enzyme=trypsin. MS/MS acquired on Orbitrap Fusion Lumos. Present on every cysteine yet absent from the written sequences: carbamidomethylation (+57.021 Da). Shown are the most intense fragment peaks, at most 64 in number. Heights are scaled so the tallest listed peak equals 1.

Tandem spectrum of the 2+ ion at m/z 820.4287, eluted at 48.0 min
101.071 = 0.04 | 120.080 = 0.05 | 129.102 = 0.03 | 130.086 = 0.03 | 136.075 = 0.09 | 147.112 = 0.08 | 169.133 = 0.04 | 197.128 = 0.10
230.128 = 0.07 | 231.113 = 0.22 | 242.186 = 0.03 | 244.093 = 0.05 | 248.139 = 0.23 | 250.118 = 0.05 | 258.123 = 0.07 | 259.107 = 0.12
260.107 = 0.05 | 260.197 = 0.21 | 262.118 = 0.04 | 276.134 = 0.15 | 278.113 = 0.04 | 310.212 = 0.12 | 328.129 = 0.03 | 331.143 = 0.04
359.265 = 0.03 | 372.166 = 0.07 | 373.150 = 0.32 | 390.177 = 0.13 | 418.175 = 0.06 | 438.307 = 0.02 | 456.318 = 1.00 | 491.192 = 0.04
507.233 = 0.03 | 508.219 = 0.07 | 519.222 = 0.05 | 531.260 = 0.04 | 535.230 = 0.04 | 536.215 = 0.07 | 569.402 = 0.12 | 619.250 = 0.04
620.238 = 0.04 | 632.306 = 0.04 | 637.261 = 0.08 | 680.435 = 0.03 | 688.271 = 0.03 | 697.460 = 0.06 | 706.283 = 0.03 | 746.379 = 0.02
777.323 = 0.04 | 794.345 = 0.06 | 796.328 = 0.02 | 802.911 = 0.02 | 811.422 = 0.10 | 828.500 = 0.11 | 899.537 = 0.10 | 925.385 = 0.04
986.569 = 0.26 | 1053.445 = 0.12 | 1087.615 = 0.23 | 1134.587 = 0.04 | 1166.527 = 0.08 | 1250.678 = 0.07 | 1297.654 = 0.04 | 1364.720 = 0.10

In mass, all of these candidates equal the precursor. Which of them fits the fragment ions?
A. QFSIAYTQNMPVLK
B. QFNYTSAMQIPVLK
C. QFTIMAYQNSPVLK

B = QFNYTSAMQIPVLK.

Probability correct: 99%
Annotated peaks: 147.11 is y1 | 260.20 is y2 | 359.27 is y3 | 456.32 is y4 | 569.40 is y5 | 697.46 is y6 | 828.50 is y7 | 899.54 is y8 | 986.57 is y9 | 1087.62 is y10 | 1250.68 is y11 | 1364.72 is y12 | 276.13 is b2 | 390.18 is b3 | 129.10 is y1-H2O | 130.09 is y1-NH3 | 242.19 is y2-H2O | 438.31 is y4-H2O | 680.44 is y6-NH3 | 258.12 is b2-H2O | 259.11 is b2-NH3 | 372.17 is b3-H2O | 373.15 is b3-NH3 | 535.23 is b4-H2O | 536.22 is b4-NH3 | 637.26 is b5-NH3 | 794.35 is b7-H2O | 925.39 is b8-H2O | 1053.45 is b9-H2O | 1166.53 is b10-H2O | 101.07 is a1 | 248.14 is a2 | 811.42 is parent-H2O++ | 169.13 is PV-CO internal | 197.13 is PV internal | 250.12 is NY-CO internal | 260.11 is MQ internal | 262.12 is FN internal | 278.11 is NY internal | 310.21 is IPV internal | 331.14 is AMQ internal | 418.18 is SAMQ internal | 120.08 is immonium F | 136.08 is immonium Y